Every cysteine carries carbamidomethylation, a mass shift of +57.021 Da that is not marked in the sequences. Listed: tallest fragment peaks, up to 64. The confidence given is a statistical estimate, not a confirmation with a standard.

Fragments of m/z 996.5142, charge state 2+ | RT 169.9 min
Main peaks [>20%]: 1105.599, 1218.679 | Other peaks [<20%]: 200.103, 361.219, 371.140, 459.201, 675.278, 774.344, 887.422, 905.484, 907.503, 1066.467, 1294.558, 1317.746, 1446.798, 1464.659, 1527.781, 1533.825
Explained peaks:
m/z 361.219: y3
m/z 907.503: y9
m/z 1105.599: y11
m/z 1218.679: y12
m/z 1317.746: y13
m/z 1446.798: y14
m/z 1533.825: y15
m/z 200.103: b2
m/z 459.201: b5
m/z 675.278: b7
m/z 774.344: b8
m/z 887.422: b9
m/z 371.140: b4-NH3
Candidate sequences:
- AQMGASEVLPTGGTAFISVR | high, 90%
PTMs: none
Elemental formula: C86H142N24O28S
Precursor mass error: -0.4 ppm
Bond coverage: 8 of 19
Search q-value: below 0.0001
From protein: Carbamoyl phosphate synthase large chain (carB, Q88DU6)
Location: 930-949
Species: Pseudomonas putida
Measured neutral mass: 1991.014 Da
Order not fixed by the main ion series: A1-Q2, M3-A5, P10-T11, G12-I17, S18-R20

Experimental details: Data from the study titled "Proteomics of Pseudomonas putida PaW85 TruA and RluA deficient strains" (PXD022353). Species of origin: Pseudomonas putida KT2440. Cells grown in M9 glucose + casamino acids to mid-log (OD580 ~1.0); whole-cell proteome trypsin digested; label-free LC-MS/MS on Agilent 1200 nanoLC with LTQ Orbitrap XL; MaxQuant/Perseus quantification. The peptides result from digestion with trypsin. Analysis was carried out on LTQ Orbitrap XL.